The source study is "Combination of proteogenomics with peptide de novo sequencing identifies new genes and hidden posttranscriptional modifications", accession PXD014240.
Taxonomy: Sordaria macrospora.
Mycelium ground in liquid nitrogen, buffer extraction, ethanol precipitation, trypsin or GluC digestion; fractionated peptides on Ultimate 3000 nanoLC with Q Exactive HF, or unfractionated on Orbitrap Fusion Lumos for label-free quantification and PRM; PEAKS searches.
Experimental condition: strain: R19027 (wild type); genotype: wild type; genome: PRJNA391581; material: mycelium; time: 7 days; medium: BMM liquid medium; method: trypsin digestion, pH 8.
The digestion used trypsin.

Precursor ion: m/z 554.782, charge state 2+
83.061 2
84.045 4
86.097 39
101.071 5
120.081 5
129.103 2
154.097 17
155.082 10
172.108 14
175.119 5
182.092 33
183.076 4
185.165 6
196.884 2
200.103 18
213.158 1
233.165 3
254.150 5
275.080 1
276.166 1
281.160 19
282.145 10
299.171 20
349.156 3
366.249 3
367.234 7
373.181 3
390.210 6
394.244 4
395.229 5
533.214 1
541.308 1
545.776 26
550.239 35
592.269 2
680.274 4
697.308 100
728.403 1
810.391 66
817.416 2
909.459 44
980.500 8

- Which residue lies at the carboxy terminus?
  R, that is, arginine.

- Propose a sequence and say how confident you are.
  {"QAVIFC(+57.02)NTR": "confident, 99%"}

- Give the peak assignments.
  y5 697.308 | y6 810.391 | y7 909.459 | L/I immonium 86.097 | y4 550.239 | b2-H2O 182.092 | precursor-H2O++ 545.776 | b3 299.171 | b3-H2O 281.160 | b2 200.103 | a2 172.108 | b3-NH3 282.145 | y8 980.500 | VI-CO internal 185.165 | y3 390.210 | F immonium 120.081 | a1 101.071 | y1 175.119 | b4-NH3 395.229 | b2-NH3 183.076 | b4-H2O 394.244 | Q-NH3 immonium 84.045 | y3-NH3 373.181 | y5++ 349.156 | y2 276.166 | y4-NH3 533.214 | VI internal 213.158 | b5-H2O 541.308 | C(+57.02)N internal 275.080

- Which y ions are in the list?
  y1, y2, y3, y4, y5, y6, y7 and y8.

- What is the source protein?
  RNA helicase (SMACR_03934, A0A8S9A2D7), residues 267 to 275; number of other genes with the same peptide: 1.